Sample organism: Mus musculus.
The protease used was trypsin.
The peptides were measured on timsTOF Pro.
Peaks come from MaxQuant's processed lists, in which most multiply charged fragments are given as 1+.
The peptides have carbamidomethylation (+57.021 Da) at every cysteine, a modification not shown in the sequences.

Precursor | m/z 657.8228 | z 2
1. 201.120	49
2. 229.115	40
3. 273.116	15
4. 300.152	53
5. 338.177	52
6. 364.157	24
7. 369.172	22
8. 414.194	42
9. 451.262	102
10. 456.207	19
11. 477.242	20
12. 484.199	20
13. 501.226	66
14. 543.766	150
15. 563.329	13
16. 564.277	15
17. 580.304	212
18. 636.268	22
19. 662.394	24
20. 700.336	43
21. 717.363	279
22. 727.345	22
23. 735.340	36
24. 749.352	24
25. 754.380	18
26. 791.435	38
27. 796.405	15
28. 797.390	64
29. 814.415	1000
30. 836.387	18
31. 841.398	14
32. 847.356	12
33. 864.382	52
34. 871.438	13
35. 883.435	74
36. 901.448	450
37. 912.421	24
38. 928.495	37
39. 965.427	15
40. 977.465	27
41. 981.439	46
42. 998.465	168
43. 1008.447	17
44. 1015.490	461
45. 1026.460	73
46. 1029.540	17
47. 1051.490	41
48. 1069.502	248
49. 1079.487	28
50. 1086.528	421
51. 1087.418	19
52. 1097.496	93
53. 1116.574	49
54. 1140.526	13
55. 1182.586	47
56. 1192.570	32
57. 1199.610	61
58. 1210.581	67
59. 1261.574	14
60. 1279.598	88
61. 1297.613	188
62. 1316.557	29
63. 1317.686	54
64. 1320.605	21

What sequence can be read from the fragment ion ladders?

Charge 2+ and m/z 657.8228 put the neutral mass of the precursor at 1313.631 Da.

y series, read from the C-terminus, starting from water plus a proton (19.018):
y2 338.177: +319.159 = possibly R + Y (order not shown)
y3 451.262: +113.085 = L/I
y4 580.304: +129.042 = E
y5 717.363: +137.059 = H
y6 814.415: +97.052 = P
y7 901.448: +87.033 = S
y8 1015.490: +114.042 = N
y9 1086.528: +71.038 = A
y10 1199.610: +113.082 = L/I
Remainder from the last y ion to MH+: 115.03 = D

Here is the b series, read from the N-terminus and starting from a proton (1.007):
b2 229.115: +228.108 = possibly D + L/I, or E + V, or M + P (order not shown)
b3 300.152: +71.037 = A
b4 414.194: +114.042 = N
b5 501.226: +87.032 = S
b7 735.340: +234.114 = possibly A + Y, or F + S, or H + P (order not shown)
b8 864.382: +129.042 = E
b9 977.465: +113.083 = L/I
b10 1140.526: +163.061 = Y
From the final b ion to the whole peptide (MH+ minus water): 156.10 = R

Peptide matched to the spectrum: DIANSPHELYR, computed mass 1313.636 Da. These steps cannot tell L from I.

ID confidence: almost certain
Marked peaks: 338.177 [y2]; 451.262 [y3]; 580.304 [y4]; 717.363 [y5]; 814.415 [y6]; 901.448 [y7]; 1015.490 [y8]; 1086.528 [y9]; 543.766 [y9^2]; 1199.610 [y10]; 229.115 [b2]; 300.152 [b3]; 414.194 [b4]; 501.226 [b5]; 735.340 [b7]; 864.382 [b8]; 977.465 [b9]; 1140.526 [b10]; 700.336 [y5-NH3]; 796.405 [y6-H2O]; 797.390 [y6-NH3]; 883.435 [y7-H2O]; 998.465 [y8-NH3]; 1069.502 [y9-NH3]; 1182.586 [y10-NH3]; 484.199 [b5-NH3]; 847.356 [b8-NH3]; 201.120 [a2]; 836.387 [a8]; 273.116 [int(ANS)]; 364.157 [int(PHE)]; 477.242 [int(PHEL)]